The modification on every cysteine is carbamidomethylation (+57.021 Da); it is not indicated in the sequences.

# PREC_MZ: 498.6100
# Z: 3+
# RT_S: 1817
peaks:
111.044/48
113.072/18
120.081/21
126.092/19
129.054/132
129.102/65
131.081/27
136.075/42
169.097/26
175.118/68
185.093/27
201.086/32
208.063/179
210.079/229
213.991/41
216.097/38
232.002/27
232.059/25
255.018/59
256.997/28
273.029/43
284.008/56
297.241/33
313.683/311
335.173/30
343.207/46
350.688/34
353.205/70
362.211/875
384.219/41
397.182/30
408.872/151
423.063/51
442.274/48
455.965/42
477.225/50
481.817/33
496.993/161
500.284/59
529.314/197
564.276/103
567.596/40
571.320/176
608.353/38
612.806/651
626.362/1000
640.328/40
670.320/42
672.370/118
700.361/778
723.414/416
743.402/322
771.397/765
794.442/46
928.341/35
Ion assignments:
- y1, 175.118
- y3, 343.207
- y4, 442.274
- y5, 529.314
- y6, 626.362
- y6^2+, 313.683
- y7, 723.414
- y7^2+, 362.211
- y8, 794.442
- y12^2+, 612.806
- b4, 500.284
- b5, 571.320
- b6, 700.361
- b6^2+, 350.688
- b7, 771.397
- y6-H2O, 608.353
- y7-H2O^2+, 353.205
- a6, 672.370
- a7, 743.402
- internal AP, 169.097
- internal PS, 185.093
- internal EA, 201.086
Sequence: RLTEAEAPPSVAPR
Certainty: good, 90%
Mods: none | Chemical formula: C64H108N20O21 | Monoisotopic mass: 1492.7998 Da | From protein: Protein Daple (CCDC88C, Q9P219) | Protein positions: 1756-1769 | Taxon: Homo sapiens

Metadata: The sample was obtained from Homo sapiens. Peptides were fragmented with HCD.